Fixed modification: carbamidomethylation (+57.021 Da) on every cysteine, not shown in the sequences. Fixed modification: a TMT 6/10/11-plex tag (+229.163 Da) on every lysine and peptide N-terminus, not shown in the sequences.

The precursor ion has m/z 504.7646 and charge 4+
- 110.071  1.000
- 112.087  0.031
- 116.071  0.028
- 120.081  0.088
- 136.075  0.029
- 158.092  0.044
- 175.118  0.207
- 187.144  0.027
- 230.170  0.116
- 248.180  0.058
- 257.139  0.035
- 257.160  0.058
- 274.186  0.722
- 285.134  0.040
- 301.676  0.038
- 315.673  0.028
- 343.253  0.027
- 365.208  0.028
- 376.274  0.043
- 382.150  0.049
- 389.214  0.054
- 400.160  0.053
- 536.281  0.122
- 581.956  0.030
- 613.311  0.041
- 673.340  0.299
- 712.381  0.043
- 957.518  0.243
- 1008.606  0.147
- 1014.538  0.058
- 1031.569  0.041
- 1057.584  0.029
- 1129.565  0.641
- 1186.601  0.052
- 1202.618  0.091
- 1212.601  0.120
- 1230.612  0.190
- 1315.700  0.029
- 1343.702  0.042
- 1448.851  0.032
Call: DREVLDGDTIHFDVR
Certainty: 0.99
Alternatives: none
PTMs: only the fixed ones
Formula: C84[13C]4H139N24[15N]O29
Monoisotopic mass: 2015.0275 Da
Cleavages seen: 11 of 14
Organism: Nematostella vectensis
Residues the ladder does not order: D1-E3, L5-D6
Assignments: 175.12 is y1 | 274.19 is y2 | 389.21 is y3 | 536.28 is y4 | 673.34 is y5 | 315.67 is b3++ | 365.21 is b4++ | 957.52 is b6 | 1014.54 is b7 | 1129.57 is b8 | 1230.61 is b9 | 1343.70 is b10 | 158.09 is y1-NH3 | 257.16 is y2-NH3 | 613.31 is b3-NH3 | 712.38 is b4-NH3 | 1212.60 is b9-H2O | 1202.62 is a9 | 1315.70 is a10 | 257.14 is internal HF-CO | 285.13 is internal HF | 400.16 is internal HFD | 110.07 is H immonium | 112.09 is R-NH3 immonium | 120.08 is F immonium | 230.17 is cleaved tag

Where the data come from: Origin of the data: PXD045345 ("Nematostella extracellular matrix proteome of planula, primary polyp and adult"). Species: Nematostella vectensis. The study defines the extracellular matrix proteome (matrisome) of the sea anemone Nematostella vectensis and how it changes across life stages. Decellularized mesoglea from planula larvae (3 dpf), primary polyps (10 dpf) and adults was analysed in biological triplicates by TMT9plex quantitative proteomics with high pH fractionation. Cleaved with trypsin. The experiment used Q Exactive as its mass spectrometer.